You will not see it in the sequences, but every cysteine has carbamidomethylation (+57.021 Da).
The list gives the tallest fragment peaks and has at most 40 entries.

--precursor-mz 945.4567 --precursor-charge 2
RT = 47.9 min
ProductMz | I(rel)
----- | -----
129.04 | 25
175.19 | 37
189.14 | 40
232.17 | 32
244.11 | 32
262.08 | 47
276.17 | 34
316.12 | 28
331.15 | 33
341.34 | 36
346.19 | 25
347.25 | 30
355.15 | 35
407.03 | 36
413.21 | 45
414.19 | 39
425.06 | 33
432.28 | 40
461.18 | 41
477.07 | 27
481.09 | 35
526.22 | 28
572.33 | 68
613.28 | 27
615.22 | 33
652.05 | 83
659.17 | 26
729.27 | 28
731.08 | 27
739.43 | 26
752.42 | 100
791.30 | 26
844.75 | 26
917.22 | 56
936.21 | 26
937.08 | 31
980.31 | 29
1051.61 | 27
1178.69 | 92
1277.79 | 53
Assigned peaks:
mz,ion
752.42,y6
1178.69,y11
1277.79,y12
413.21,y3
432.28,b4-H2O
189.14,b2
276.17,y2
331.15,b3-H2O
526.22,y4 or y9²⁺
613.28,b5
936.21,parent-H2O²⁺
129.04,y1-H2O
Putative peptide: STCTYVGAANLPELHEK
ID confidence: probable
Mods: only the fixed ones
Chemical formula: C81H128N22O28S
Share of listed intensity explained: 35%
Cleavages seen: 6 of 16
Organism: Mycolicibacterium smegmatis
Residues whose order the peaks leave open: S1-T2, C3-Y5, G7-L11, P12-L14, E16-K17

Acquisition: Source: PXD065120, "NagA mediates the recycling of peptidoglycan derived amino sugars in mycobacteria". The biological material was derived from Mycolicibacterium smegmatis. The sample: material: whole cells; medium: Middlebrook 7H9; time: mid-exponential phase (OD600 0.8); genotype: nagA deletion mutant. The peptides come from proteins digested with trypsin. Data were collected on Orbitrap Fusion. Low-resolution MS/MS; allow 0.5 m/z on fragment masses.